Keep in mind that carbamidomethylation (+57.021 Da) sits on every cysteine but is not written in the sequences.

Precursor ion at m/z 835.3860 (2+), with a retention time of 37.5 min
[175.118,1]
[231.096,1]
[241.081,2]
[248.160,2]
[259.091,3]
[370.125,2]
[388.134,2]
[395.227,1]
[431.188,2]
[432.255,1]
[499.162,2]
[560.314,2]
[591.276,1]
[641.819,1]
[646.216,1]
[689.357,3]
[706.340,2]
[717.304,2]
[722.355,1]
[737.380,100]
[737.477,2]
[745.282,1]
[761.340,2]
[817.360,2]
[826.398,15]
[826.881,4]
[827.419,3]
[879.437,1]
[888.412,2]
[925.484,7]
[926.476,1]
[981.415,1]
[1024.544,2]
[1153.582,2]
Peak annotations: [(175.118, "y1"), (432.255, "y4"), (560.314, "y5"), (689.357, "y6"), (925.484, "y8"), (1024.544, "y9"), (1153.582, "y10"), (641.819, "y11++"), (706.340, "y12++"), (259.091, "b2"), (388.134, "b3"), (646.216, "b5"), (745.282, "b6"), (981.415, "b8"), (241.081, "b2-H2O"), (370.125, "b3-H2O"), (499.162, "b4-H2O"), (231.096, "a2"), (826.881, "prec-NH3++")]
Call: EEEEEVVHEQGISR
Certainty: very strong
Modified residues: none | Chemical formula: C68H108N20O29 | Precursor error: -1.0 ppm | Explained intensity: 23% | Residues the ladder does not order: V7-H8, G11-S13

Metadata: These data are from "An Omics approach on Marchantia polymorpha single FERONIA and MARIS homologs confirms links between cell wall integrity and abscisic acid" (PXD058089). Derived from Marchantia polymorpha. The sample: run type: fraction series; material: thallus with rhizoids; pooled conditions: Tak-1, Tak-2, Mpfer-1, Mpmri-1; extract: strong cation exchange fractionation; fraction: SCX fraction 5. Proteolysis was carried out with trypsin. MS2 spectra: HCD, acquired on Q Exactive Plus.